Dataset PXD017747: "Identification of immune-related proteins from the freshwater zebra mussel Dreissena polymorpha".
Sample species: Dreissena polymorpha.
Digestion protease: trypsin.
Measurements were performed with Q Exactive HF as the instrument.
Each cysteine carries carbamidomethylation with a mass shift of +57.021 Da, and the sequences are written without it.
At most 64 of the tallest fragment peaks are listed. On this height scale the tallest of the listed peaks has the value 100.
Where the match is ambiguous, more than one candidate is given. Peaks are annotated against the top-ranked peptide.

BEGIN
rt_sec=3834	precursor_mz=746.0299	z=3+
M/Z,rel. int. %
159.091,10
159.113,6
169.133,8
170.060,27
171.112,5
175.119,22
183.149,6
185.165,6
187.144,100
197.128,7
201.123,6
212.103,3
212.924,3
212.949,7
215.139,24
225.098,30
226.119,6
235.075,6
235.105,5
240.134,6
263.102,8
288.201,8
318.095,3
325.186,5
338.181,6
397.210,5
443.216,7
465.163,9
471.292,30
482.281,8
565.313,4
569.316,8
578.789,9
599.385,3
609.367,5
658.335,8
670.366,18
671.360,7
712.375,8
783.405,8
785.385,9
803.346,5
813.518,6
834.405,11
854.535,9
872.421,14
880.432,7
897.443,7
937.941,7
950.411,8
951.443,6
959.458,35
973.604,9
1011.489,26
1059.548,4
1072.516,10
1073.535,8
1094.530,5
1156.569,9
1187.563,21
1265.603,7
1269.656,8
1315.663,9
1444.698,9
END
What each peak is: 175.119 (y1 +R), 288.201 (y2 +L), 482.281 (y4 +GH), 569.316 (y5 +S), 670.366 (y6 +T), 785.385 (y7 +D), 872.421 (y8 +S), 959.458 (y9 +S), 1187.563 (y11 +DI), 1315.663 (y12 +K), 658.335 (y12++), 1444.698 (y13 +E), 880.432 (y16++ +SDI), 937.941 (y17++ +N[+0.9840]), 1011.489 (y18++ +F), 215.139 (b2 +TL), 197.128 (b2-H2O), 187.144 (a2), 201.123 (internal IS), 235.105 (internal FN[+0.9840]-CO), 263.102 (internal FN[+0.9840]), 318.095 (internal N[+0.9840]SD), 465.163 (internal FN[+0.9840]SD)
Proposed sequence: TLFN[+0.9840]SDIEKDISSDTSGHLR, confident, 98%
Mods: deamidation on N4
Mass error: +1.1 ppm
Explained intensity: 52%
Backbone bonds with an ion: 14 of 19
Observed mass: 2235.068 Da
Residues the ladder does not order: T1-L2, S5-I7, D10-I11, G17-H18